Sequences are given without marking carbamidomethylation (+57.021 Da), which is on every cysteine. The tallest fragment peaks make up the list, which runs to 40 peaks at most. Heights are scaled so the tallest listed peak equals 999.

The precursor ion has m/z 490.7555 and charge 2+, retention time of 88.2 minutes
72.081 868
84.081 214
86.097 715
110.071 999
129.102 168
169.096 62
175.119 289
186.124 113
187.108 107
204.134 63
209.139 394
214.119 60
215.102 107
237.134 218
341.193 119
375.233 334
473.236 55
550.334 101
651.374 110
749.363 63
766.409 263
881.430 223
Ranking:
1. VDDTYVLR, probability 0.99
Calculated mass: 979.4975 Da | Precursor error: -1.0 ppm | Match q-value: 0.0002 | Source protein: DNA topoisomerase 1 (topA, Q88KZ9) | Location: 769-776 | Species: Pseudomonas putida | Order taken from the database: Y5-L7
What each peak is:
- 72.081: imm V
- 86.097: imm L/I
- 175.119: y1
- 187.108: a2
- 215.102: b2
- 550.334: y4
- 651.374: y5
- 766.409: y6
- 881.430: y7

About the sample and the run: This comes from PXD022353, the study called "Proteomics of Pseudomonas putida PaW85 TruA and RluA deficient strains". Source organism: Pseudomonas putida KT2440. Sample conditions: strain: PaW85 (KT2440 isogenic); material: whole cells; genotype: wild type; medium: M9 glucose + casamino acids; time: mid-log phase. The proteins were cleaved with trypsin. The instrument used was LTQ Orbitrap XL.